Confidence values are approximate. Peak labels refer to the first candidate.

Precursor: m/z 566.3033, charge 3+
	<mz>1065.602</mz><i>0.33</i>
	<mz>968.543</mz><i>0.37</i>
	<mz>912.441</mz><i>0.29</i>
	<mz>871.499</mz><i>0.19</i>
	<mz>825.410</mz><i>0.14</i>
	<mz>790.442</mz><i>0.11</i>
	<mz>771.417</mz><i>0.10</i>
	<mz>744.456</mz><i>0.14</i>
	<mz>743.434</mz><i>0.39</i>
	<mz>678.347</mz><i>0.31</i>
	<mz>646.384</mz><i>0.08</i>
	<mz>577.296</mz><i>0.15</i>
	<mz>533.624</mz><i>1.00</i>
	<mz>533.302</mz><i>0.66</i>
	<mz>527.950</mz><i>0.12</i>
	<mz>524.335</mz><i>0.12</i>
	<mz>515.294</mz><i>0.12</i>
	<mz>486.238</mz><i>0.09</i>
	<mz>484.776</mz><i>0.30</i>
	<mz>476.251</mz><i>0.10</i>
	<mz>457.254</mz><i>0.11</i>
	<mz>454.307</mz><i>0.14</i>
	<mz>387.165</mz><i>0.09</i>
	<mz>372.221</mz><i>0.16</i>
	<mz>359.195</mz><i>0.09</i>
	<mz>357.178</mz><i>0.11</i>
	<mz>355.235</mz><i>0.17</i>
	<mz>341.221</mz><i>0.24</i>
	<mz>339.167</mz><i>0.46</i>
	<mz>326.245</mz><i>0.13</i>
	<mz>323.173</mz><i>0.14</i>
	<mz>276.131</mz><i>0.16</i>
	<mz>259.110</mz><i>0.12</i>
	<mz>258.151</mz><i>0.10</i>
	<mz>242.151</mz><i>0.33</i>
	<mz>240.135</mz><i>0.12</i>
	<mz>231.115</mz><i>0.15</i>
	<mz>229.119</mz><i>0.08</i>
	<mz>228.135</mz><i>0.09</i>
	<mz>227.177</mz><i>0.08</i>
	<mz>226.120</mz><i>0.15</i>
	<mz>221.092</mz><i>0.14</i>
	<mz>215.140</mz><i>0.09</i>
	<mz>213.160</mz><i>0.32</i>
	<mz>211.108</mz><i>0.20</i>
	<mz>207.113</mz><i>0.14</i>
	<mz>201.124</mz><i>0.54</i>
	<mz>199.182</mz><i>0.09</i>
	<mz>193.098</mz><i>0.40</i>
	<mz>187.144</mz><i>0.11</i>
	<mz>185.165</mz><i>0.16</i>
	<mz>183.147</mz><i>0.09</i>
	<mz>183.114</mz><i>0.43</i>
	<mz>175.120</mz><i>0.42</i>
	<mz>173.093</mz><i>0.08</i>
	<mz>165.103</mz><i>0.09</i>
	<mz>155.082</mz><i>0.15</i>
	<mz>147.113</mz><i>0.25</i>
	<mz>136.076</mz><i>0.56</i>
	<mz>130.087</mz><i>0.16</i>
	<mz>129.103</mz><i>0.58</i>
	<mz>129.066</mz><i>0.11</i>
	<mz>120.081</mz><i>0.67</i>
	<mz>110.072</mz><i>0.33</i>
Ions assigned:
m/z 147.113: y1
m/z 533.302: y4
m/z 646.384: y5
m/z 743.434: y6
m/z 372.221: y6++
m/z 871.499: y8
m/z 968.543: y9
m/z 484.776: y9++
m/z 1065.602: y10
m/z 229.119: b2
m/z 357.178: b3
m/z 129.103: y1-H2O
m/z 130.087: y1-NH3
m/z 258.151: y2-H2O
m/z 515.294: y4-H2O
m/z 211.108: b2-H2O
m/z 339.167: b3-H2O
m/z 486.238: b4-H2O
m/z 201.124: a2
m/z 226.120: internal-PGA
m/z 323.173: internal-QPP
m/z 120.081: imm. F
Candidate: EVQFQPPGAPLEKEK
Confidence: 0.99
Mods: none; Molecular formula: C77H121N19O24; Theoretical neutral mass: 1695.8832 Da; Error: +2.9 ppm; Intensity explained: 42%; Protein: Isoform 3 of Dystonin (DST, Q03001-3); Observed mass: 1695.888 Da; Residues the ladder does not order: E1-V2, F4-Q5, G8-A9, E12-E14

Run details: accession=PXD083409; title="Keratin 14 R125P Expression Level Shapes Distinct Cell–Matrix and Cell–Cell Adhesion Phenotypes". Species: Homo sapiens. Sample conditions: material: integrin adhesion complexes from keratinocytes; time: 72 h culture; extract: DTBP-crosslinked integrin adhesion complex isolation, in-gel trypsin digestion. Digestion enzyme: trypsin. The data come from Q Exactive HF.